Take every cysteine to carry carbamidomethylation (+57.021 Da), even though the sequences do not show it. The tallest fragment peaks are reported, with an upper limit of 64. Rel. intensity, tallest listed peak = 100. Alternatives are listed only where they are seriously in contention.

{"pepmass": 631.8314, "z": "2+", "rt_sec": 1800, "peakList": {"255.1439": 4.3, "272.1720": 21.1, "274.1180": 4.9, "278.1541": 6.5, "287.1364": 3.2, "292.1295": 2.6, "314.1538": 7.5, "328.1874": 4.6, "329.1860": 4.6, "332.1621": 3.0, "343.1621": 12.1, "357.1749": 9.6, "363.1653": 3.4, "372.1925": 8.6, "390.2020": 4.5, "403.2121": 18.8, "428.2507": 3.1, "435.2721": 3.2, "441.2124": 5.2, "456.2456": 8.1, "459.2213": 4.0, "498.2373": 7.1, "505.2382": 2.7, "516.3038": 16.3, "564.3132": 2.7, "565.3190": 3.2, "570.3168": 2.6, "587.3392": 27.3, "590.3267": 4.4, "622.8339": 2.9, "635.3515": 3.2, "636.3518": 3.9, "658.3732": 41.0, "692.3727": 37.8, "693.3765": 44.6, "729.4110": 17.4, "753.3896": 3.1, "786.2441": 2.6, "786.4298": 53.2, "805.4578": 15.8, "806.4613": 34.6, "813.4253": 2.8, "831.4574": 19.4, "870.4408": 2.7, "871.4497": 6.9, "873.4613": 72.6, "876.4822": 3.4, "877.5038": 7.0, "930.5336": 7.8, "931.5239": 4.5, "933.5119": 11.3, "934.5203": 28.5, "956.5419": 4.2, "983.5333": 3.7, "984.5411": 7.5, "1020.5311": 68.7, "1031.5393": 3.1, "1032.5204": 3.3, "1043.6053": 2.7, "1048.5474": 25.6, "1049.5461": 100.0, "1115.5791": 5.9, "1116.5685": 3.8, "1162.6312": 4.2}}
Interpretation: EIFSGAAALMPR (prob. 0.99)
Molecular formula: C56H91N15O16S
Calculated monoisotopic mass: 1261.6489 Da
Mass error: -0.5 ppm
Protein's organism: Myxococcus xanthus
Order not shown by the fragments: E1-I2, P11-R12
Peak annotations: 255.1439 (y2-NH3); 272.1720 (y2); 274.1180 (internal FSG-H2O); 287.1364 (internal SGAA); 292.1295 (internal FSG); 363.1653 (internal FSGA); 372.1925 (b3-H2O); 390.2020 (b3); 403.2121 (y3); 459.2213 (b4-H2O); 516.3038 (y4); 587.3392 (y5); 622.8339 (precursor-H2O^2); 658.3732 (y6); 729.4110 (y7); 786.4298 (y8); 873.4613 (y9); 1020.5311 (y10)
Further peaks fit a co-eluting peptide: VIDGAIGAEFLR (2+), giving 328.1874 (b3); 435.2721 (y3); 456.2456 (b5); 564.3132 (y4); 635.3515 (y5); 692.3727 (y6); 805.4578 (y7); 933.5119 (y9); 1048.5474 (y10)

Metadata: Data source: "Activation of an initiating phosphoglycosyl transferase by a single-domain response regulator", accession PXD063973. The analysed material came from Myxococcus xanthus DK 1622. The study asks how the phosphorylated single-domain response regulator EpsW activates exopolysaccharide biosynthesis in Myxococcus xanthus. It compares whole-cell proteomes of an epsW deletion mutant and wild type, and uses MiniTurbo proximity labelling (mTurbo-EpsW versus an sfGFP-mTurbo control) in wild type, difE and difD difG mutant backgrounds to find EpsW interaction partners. Sample conditions: strain: DK1622 background; material: cells. The proteins underwent trypsin digestion. Instrument: Orbitrap Exploris 480, HCD.